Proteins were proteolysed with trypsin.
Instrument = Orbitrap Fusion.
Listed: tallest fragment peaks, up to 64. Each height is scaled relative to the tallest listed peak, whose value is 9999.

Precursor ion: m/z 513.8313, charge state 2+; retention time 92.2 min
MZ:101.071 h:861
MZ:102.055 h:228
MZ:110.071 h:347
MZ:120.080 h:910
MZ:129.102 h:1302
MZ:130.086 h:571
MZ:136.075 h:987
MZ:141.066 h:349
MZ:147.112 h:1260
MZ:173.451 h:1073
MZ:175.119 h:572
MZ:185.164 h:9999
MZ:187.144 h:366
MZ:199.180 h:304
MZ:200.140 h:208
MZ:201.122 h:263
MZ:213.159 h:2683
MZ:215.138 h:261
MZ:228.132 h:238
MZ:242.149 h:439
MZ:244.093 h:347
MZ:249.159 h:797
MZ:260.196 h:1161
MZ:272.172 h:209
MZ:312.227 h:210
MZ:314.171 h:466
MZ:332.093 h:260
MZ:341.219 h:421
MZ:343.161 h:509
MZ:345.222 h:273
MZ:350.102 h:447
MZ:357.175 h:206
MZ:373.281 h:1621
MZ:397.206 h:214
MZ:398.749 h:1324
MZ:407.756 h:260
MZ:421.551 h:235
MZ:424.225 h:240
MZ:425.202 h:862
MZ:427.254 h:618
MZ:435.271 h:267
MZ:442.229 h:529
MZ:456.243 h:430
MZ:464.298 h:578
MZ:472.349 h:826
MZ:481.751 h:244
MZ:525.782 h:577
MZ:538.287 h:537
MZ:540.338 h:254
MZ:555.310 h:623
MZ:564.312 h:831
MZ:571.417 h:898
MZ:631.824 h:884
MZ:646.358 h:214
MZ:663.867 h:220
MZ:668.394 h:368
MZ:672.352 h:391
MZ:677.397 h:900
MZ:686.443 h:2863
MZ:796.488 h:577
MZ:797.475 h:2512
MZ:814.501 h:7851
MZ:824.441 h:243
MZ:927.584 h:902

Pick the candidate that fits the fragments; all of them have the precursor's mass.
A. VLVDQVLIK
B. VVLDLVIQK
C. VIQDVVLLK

Final answer: C, VIQDVVLLK.

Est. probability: 0.99
Peak identities:
185.164 → a2
814.501 → y7
686.443 → y6
213.159 → b2
797.475 → y7-NH3
373.281 → y3
398.749 → y7-H2O 2+
129.102 → y1-H2O
147.112 → y1
260.196 → y2
927.584 → y8
571.417 → y5
101.071 → imm(Q)
472.349 → y4
555.310 → b5
427.254 → internal-DVVL
464.298 → y8 2+
796.488 → y7-H2O
130.086 → y1-NH3
538.287 → b5-NH3
442.229 → internal-QDVV
343.161 → internal-QDV
314.171 → internal-DVV
242.149 → internal-IQ
456.243 → b4
341.219 → b3
244.093 → internal-QD
407.756 → y7 2+
312.227 → internal-VVL
357.175 → internal-IQD